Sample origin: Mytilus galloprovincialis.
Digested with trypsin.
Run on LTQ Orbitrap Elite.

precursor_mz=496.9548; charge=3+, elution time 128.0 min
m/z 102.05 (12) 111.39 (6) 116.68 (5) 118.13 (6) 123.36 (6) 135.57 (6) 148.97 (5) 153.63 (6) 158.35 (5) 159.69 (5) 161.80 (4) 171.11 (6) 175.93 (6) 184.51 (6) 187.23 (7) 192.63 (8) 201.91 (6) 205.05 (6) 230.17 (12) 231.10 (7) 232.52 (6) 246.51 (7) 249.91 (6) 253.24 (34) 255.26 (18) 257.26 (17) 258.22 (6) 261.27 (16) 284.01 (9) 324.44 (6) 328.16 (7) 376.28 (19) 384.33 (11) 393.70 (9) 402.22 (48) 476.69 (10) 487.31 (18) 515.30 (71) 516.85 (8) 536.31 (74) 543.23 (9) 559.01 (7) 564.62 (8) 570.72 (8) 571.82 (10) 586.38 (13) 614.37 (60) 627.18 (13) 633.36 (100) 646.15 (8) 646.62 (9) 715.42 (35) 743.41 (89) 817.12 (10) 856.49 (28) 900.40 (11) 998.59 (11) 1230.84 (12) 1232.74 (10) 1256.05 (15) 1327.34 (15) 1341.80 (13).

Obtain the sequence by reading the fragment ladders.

From precursor m/z 496.9548 and charge 3+, the neutral mass comes to 1487.843 Da.

The y-ion series, read from the C-terminus, with a start of 19.018 (water plus a proton):
y1 376.28: +357.26 = K(+229.16)
y2 536.31: +160.03 = C(+57.02)
y3 633.36: +97.05 = P
From the final y ion to the whole peptide (MH+): 855.49 = residues not identified by this step

b ions: N-terminus first, starting mass one proton (1.007):
b2 402.22: +401.21 = a gap that fits D + G, after taking off the terminal +229.16 (order open)
b3 515.30: +113.08 = L/I
b4 614.37: +99.07 = V
b5 743.41: +129.04 = E
b6 856.49: +113.08 = L/I
From the last b ion to the whole peptide (MH+, less water): 614.35 = residues not identified by this step

Putting the steps together: [401.21]LVELPC[+57.0215]K[+229.1629]. This is not a full sequence. I and L are not distinguished.

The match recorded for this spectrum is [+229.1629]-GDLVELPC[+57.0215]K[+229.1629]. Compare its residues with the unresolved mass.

Gap 401.21 -> [+229.1629]-GD (401.211)
Its calculated mass is 1487.842 Da, and the precursor gives 1487.843.

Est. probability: 99%
Ions assigned:
* 102.05 = imm E
* 230.17 = cleaved tag
* 376.28 = y(1)
* 402.22 = b(2)
* 487.31 = a(3)
* 515.30 = b(3)
* 536.31 = y(2)
* 586.38 = a(4)
* 614.37 = b(4)
* 633.36 = y(3)
* 715.42 = a(5)
* 743.41 = b(5)
* 856.49 = b(6)